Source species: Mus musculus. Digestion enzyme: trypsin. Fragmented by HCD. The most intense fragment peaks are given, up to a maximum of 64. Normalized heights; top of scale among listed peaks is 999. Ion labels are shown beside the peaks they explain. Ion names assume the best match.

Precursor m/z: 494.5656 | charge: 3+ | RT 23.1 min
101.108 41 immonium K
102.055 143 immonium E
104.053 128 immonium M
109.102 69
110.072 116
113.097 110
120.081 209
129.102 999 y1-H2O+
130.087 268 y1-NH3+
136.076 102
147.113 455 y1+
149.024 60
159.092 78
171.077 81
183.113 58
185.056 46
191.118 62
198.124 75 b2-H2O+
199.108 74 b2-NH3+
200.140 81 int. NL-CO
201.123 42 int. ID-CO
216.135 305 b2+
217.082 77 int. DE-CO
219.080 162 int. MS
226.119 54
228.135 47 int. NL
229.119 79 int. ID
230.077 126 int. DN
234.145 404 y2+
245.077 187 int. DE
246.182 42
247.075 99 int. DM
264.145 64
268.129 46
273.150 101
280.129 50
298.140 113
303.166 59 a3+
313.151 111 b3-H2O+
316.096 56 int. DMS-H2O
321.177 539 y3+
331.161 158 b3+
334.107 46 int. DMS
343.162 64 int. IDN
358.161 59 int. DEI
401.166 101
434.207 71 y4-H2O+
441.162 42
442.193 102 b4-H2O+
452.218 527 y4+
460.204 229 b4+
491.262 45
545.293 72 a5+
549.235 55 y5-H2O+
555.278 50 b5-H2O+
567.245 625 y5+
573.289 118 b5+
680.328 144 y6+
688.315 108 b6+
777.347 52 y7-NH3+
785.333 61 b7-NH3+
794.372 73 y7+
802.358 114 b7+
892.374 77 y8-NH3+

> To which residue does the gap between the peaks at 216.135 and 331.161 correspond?
Spacing 115.026 -> aspartate (D), residue mass 115.027.

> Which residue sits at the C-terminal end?
K = lysine.

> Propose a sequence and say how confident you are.
SKDEIDNLDMSSK
Confidence in the match: 0.99

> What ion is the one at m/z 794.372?
You are looking at y7+ at m/z 794.372, which corresponds to the last 7 residues (NLDMSSK), charge 1+.

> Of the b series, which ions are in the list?
b2, b3, b4, b5, b6 and b7.

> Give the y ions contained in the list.
y1, y2, y3, y4, y5, y6 and y7.

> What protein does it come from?
ATP-dependent translocase ABCB1 (Abcb1a, P21447), residues 640 to 652.